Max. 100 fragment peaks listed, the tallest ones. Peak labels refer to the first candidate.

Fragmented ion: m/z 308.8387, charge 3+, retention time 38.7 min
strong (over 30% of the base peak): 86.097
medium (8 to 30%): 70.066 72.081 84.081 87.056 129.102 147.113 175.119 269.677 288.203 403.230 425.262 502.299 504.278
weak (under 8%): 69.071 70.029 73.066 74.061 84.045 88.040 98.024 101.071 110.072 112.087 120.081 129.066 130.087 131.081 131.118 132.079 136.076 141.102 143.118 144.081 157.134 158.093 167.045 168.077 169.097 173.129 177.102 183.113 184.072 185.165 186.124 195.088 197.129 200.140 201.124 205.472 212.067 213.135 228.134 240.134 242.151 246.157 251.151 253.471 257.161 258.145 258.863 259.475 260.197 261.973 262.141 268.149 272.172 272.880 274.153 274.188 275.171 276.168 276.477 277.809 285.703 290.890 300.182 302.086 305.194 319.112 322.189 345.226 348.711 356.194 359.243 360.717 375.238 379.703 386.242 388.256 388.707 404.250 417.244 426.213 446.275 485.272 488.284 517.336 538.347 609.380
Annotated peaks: y1 +R (175.119) | y2 +I (288.203) | y3 +H (425.262) | y3²⁺ (213.135) | y4 +I (538.347) | y4²⁺ (269.677) | y5 +A (609.380) | y5²⁺ (305.194) | y6²⁺ +S (348.711) | y1-NH3 (158.093) | b2-NH3 (212.067) | a1 (87.056) | AIH internal (322.189) | immonium L/I (86.097) | immonium H (110.072) | immonium R-NH3 (112.087)
Proposed sequence: NNSAIHIR [very strong, 99%]
Modifications: none; Calculated monoisotopic mass: 923.4937 Da; Bonds covered: 6 of 7; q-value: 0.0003; Taxon: Homo sapiens; Measured neutral mass: 923.494 Da; Order not fixed by the main ion series: none

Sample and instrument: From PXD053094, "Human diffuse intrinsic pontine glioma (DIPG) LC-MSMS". Sample species: Homo sapiens. The sample: material: anti-Flag immunoprecipitate from whole-cell lysate; extract: Flag affinity pull-down, SDS-PAGE gel bands. Digestion enzyme: trypsin. The instrument was Q Exactive HF, and the fragmentation method was HCD.